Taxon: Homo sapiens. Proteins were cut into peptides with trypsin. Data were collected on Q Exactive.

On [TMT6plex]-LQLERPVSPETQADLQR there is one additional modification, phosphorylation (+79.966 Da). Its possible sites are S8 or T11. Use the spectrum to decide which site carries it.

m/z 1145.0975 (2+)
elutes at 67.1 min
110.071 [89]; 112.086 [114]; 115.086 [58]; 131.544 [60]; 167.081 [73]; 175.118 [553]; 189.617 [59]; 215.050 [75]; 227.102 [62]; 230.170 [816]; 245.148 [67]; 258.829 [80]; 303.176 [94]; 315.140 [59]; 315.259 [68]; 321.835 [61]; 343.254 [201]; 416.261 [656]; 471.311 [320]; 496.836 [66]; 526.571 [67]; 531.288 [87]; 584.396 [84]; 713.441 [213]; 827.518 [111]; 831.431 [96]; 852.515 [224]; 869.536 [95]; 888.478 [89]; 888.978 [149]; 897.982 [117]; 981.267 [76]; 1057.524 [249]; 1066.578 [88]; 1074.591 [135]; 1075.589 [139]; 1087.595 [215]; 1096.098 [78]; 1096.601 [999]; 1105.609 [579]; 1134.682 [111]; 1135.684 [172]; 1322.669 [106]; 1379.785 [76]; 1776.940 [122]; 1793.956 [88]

The modification lies on S8, hence [TMT6plex]-LQLERPVS[Phospho]PETQADLQR. When tested against y7 at 831.431 and y9 at 1057.524, the placement at S8 holds and the placement at T11 does not.

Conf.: 99%
Peak assignments: imm. R-NH3 (112.086), y1 (175.118), internal-PE (227.102), whole tag (230.170), y2 (303.176), a1 (315.259), b1 (343.254), y3 (416.261), b2 (471.311), y4 (531.288), b3 (584.396), b4 (713.441), y7 (831.431), b5-NH3 (852.515), b5 (869.536), b14-H3PO4 2+ (888.478), b14-H3PO4 2+ isotope (888.978), y9 (1057.524), precursor-H3PO4 2+ (1096.098), b8-H3PO4 (1134.682), y12-H3PO4 (1322.669)